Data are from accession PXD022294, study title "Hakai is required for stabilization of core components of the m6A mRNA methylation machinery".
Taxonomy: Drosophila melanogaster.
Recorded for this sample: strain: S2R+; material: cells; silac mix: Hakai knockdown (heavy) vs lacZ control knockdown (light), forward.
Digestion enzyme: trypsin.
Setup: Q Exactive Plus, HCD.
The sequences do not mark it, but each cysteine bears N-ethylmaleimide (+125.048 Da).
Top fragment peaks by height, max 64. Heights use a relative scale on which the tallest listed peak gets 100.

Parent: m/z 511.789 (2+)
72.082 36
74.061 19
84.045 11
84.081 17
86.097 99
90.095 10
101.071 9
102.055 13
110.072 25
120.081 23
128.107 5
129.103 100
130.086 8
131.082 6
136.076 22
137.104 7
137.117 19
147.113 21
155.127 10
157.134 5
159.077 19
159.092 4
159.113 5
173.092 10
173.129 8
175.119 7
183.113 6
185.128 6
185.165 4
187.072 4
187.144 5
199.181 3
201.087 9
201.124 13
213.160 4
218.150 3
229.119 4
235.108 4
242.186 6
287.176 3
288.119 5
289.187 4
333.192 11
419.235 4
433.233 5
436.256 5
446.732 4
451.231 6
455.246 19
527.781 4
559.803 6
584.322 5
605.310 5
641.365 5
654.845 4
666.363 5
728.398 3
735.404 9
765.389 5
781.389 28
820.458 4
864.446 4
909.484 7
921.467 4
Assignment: IKDSFVWK
Estimated confidence: strong
Alternatives: none
Elemental formula: C50H75N11O12 | Explained intensity: 51% | Cleavages seen: 5 of 7 | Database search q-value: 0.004 | Protein: Electron transfer flavoprotein-ubiquinone oxidoreductase (Etf-QO, Q7JWF1) | Organism: Drosophila melanogaster | Measured neutral mass: 1021.563 Da | Stretches of unproven order: S4-V6
Fragment annotation:
* 72.082 = immonium V
* 84.081 = immonium K-NH3
* 86.097 = immonium L/I
* 120.081 = immonium F
* 129.103 = y1-H2O
* 130.086 = y1-NH3
* 147.113 = y1
* 159.092 = immonium W
* 242.186 = b2
* 333.192 = y2
* 446.732 = y7-NH3++
* 455.246 = y7++
* 666.363 = y5
* 781.389 = y6
* 909.484 = y7